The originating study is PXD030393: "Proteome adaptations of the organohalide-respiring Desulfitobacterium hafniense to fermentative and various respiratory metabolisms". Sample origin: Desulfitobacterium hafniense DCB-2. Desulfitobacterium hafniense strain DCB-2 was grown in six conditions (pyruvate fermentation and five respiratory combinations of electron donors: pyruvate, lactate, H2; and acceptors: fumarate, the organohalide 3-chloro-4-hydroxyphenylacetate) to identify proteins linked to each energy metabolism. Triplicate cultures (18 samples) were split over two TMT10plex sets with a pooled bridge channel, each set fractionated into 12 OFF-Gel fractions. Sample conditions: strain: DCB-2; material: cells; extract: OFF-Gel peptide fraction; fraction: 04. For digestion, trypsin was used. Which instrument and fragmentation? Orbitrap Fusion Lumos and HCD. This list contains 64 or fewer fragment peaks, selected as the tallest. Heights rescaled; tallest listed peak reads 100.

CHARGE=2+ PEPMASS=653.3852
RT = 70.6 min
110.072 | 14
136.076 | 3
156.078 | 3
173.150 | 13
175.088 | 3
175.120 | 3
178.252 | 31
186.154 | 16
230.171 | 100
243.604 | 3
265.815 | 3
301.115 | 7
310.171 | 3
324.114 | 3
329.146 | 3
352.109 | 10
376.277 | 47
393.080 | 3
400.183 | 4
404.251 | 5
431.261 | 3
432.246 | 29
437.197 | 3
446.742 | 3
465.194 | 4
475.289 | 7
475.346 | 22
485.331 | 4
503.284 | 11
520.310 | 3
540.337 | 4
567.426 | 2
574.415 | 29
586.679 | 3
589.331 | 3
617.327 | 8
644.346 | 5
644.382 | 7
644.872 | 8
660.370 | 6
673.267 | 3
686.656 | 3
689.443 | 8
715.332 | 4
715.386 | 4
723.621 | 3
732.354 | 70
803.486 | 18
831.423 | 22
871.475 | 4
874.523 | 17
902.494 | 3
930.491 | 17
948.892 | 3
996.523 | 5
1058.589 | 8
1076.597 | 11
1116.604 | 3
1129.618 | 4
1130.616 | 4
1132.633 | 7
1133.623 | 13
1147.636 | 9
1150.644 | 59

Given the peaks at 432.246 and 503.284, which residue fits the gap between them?
The gap equals 71.038 and corresponds to alanine (A), which has a residue mass of 71.037.

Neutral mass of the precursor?
1304.756 Da = 2 × (m/z − 1.00728).

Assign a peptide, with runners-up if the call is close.
(tmt)-W(ox)ANDVVK(tmt)
Chance of being right: 90%
Runners-up: n/a

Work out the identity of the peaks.
ion	m/z
whole tag	230.171
b4	732.354
y1	376.277
b1	432.246
y3	574.415
y2	475.346
b5	831.423
y5	803.486
b6	930.491
y6	874.523
b2	503.284
y4	689.443
prec-NH3 2+	644.872
b3	617.327
int(AND)	301.115
prec-H2O 2+	644.382
a2	475.289
a1	404.251
b4-NH3	715.332
int(ANDV)	400.183
int(NDV)	329.146
a6	902.494
a3	589.331

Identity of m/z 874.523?
Identity of m/z 874.523: y6 - the last 6 residues (ANDVVK), charge 1+.

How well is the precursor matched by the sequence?
Referenced to the computed m/z of 653.3820, the error is +4.9 ppm.

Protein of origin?
Citryl-CoA lyase (Dhaf_3086, B8G048), residues 243 to 249.